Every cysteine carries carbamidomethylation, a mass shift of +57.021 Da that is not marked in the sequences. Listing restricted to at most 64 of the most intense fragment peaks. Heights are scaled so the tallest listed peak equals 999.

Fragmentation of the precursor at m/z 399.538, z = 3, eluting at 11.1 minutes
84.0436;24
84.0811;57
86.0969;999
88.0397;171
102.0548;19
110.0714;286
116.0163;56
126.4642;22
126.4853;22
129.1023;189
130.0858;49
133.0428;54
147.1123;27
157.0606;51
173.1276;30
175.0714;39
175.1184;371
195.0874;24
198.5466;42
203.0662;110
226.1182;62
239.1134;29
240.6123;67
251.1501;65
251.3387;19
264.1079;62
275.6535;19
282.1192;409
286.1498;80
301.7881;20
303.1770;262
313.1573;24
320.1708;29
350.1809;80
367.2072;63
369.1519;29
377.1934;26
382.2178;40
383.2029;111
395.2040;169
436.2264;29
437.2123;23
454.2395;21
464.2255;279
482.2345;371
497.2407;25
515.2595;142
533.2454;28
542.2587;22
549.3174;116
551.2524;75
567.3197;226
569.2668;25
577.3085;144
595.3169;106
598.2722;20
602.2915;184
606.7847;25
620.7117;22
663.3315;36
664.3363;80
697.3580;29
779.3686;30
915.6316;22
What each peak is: 175.1184 is y1 +R | 303.1770 is y2 +Q | 515.2595 is y4 +DP | 602.2915 is y5 +S | 282.1192 is b3 +SGH | 395.2040 is b4 +I | 482.2345 is b5 +S | 595.3169 is b6 +L | 286.1498 is y2-NH3 | 382.2178 is y3-H2O | 383.2029 is y3-NH3 | 497.2407 is y4-H2O | 697.3580 is y6-H2O | 264.1079 is b3-H2O | 377.1934 is b4-H2O | 464.2255 is b5-H2O | 577.3085 is b6-H2O | 664.3363 is b7-H2O | 779.3686 is b8-H2O | 367.2072 is a4 | 454.2395 is a5 | 567.3197 is a6 | 175.0714 is SD-CO internal | 195.0874 is GH internal | 203.0662 is SD internal | 226.1182 is PQ internal | 251.1501 is HI internal | 84.0436 is immonium Q-NH3 | 86.0969 is immonium L/I | 88.0397 is immonium D | 110.0714 is immonium H
Assignment: SGHISLSDPQR (confident, 99%)
Formula: C49H81N17O18
Share of listed intensity explained: 78%
Bonds covered: 7 of 10
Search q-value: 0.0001
Protein: Vesicular-fusion protein SEC18 (SMACR_08261, A0A8S8ZSB8)
Order not shown by the fragments: S1-H3, D8-P9

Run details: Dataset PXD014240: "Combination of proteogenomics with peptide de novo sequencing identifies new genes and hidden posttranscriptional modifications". This one is from Sordaria macrospora. Recorded for this sample: strain: R19027 (wild type); genotype: wild type; genome: PRJNA391581; material: mycelium; time: 7 days; medium: BMM liquid medium; method: trypsin digestion, pH 8. The sample was digested using trypsin.